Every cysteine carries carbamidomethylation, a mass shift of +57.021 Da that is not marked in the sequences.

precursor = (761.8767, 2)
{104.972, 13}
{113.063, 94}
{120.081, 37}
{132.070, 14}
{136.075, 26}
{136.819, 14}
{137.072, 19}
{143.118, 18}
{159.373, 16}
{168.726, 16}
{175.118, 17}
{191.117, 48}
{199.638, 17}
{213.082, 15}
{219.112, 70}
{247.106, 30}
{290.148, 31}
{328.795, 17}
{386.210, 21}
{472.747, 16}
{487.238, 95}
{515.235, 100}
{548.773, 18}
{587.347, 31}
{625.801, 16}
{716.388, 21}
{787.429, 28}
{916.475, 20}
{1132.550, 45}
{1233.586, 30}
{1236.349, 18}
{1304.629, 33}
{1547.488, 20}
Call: AFATDTEAELEAVR, 99%
Modified residues: none; Monoisotopic mass: 1521.7311 Da; Mass error: +5.1 ppm; Explained intensity: 40%; Bonds covered: 8 of 13; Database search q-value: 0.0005; Protein match: Formate--tetrahydrofolate ligase (LOC112292359, A9TG75); Protein positions: 456-469; Taxon: Physcomitrium patens; Specificity: one end was not made by the enzyme
Fragment ions: {"120.081": "imm F", "175.118": "y1", "191.117": "a2", "219.112": "b2", "290.148": "b3", "587.347": "y5", "716.388": "y6", "787.429": "y7", "916.475": "y8", "1132.550": "y10", "1233.586": "y11", "1304.629": "y12"}

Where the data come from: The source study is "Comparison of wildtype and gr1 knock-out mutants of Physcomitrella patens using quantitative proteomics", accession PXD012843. Source species: Physcomitrium patens. The protease used was trypsin. Instrument: Q Exactive (fragmentation by HCD).